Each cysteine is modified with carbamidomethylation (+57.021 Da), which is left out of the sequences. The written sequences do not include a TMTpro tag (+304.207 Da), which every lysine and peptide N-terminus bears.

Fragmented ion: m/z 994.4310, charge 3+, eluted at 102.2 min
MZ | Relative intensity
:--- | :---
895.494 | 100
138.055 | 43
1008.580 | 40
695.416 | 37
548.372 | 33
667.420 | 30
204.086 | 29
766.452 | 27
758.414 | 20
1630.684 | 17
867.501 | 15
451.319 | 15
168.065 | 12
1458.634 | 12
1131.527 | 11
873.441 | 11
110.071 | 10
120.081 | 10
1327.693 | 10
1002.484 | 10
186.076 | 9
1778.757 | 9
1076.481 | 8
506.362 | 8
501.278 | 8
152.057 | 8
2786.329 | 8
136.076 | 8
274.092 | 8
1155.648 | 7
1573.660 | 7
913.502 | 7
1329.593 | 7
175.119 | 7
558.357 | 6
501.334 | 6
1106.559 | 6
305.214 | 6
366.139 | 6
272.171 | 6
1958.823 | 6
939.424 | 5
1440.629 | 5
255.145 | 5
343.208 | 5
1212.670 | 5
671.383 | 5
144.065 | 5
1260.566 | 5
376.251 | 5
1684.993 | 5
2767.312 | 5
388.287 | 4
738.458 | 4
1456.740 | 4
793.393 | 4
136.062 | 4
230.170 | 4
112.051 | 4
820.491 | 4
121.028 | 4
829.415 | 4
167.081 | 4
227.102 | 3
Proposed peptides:
- ALS(ph)HAELFGDES(ph)EEEDSGLGTAPR 99%
Modifications: phosphorylation on S3 and phosphorylation on S12
Chemical formula: C113[13C]7H188N30[15N]2O52P2
Error: +0.4 ppm
Share of listed intensity explained: 55%
Bond coverage: 13 of 23
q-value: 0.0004
Protein match: REX1, RNA exonuclease 1 homolog (S. cerevisiae), isoform CRA_a (Rexo1, A6K8J6)
Protein positions: 489-512
Taxon: Rattus norvegicus
Precursor neutral mass: 2980.271 Da
Order not fixed by the main ion series: L2-H4, A5-L7, F8-S12, G18-L19, G20-T21
Ions assigned:
m/z 175.119: y1+
m/z 272.171: y2+
m/z 343.208: y3+
m/z 501.278: y5+
m/z 671.383: y7+
m/z 758.414: y8+
m/z 873.441: y9+
m/z 1002.484: y10+
m/z 1131.527: y11+
m/z 1260.566: y12+
m/z 376.251: b1+
m/z 793.393: b4+
m/z 1106.559: b7+
m/z 255.145: y2-NH3+
m/z 1329.593: y13-H3PO4+
m/z 1458.634: y14-H3PO4+
m/z 1573.660: y15-H3PO4+
m/z 1630.684: y16-H3PO4+
m/z 558.357: b3-H3PO4+
m/z 695.416: b4-H3PO4+
m/z 766.452: b5-H3PO4+
m/z 895.494: b6-H3PO4+
m/z 1008.580: b7-H3PO4+
m/z 1155.648: b8-H3PO4+
m/z 1212.670: b9-H3PO4+
m/z 1327.693: b10-H3PO4+
m/z 1456.740: b11-H3PO4+
m/z 110.071: imm H
m/z 120.081: imm F
m/z 305.214: tag ion

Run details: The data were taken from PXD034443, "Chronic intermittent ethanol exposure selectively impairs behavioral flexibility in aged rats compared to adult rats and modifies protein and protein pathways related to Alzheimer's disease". Sample source (organism): Rattus norvegicus. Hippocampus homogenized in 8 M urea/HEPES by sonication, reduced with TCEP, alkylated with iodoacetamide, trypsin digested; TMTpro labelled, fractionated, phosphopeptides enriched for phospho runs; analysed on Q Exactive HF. Sample conditions: material: hippocampus; time: young adult (8 weeks old at start); extract: phosphopeptide enrichment; tmt mix: ethanol gavage and water gavage rats; fraction: 10. Digestion protease: trypsin. MS used: Q Exactive HF.